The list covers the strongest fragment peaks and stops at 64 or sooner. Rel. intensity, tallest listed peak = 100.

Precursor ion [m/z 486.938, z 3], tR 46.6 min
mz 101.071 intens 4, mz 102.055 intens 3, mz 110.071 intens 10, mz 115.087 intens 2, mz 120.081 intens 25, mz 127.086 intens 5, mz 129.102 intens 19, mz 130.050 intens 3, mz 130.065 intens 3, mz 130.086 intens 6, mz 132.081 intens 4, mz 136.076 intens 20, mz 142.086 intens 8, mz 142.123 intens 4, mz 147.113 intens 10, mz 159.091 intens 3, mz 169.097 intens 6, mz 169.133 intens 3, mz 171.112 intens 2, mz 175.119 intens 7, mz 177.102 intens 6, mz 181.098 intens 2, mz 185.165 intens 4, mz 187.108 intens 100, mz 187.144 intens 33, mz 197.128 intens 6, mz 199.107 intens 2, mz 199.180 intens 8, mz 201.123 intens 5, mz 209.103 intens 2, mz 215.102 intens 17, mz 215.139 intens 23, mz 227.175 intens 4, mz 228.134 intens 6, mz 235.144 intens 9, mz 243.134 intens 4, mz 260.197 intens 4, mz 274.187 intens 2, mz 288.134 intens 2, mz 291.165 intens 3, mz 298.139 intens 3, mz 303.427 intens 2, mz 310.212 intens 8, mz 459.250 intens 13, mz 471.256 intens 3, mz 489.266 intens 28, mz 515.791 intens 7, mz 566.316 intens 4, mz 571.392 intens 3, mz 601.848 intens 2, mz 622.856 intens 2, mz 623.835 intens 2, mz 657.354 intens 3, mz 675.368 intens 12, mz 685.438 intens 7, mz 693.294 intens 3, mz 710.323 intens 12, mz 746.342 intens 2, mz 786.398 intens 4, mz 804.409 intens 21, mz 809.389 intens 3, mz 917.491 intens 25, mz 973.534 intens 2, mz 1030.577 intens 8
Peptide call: DVLTIIEK(cm)PTGSK
Probability: 75%
Neutral mass: 1457.792 Da
Interpreted peaks:
immonium E	102.055
y1-H2O	129.102
y1-NH3	130.086
y1	147.113
internal PT-CO	171.112
internal PT-H2O	181.098
a2	187.108
internal LT-CO	187.144
internal LT-H2O	197.128
internal PT	199.107
internal II-CO	199.180
b2	215.102
internal LT	215.139
internal II	227.175
internal IE	243.134
y3	291.165
y8++	459.250
y5-H2O	471.256
y5	489.266
y9++	515.791
y10++	566.316
y11++	622.856
y6-H2O	657.354
y6	675.368
y7-H2O	786.398
y7	804.409
y8	917.491
y9	1030.577

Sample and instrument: Cleavage enzyme: trypsin. The instrument used was Q Exactive HF-X.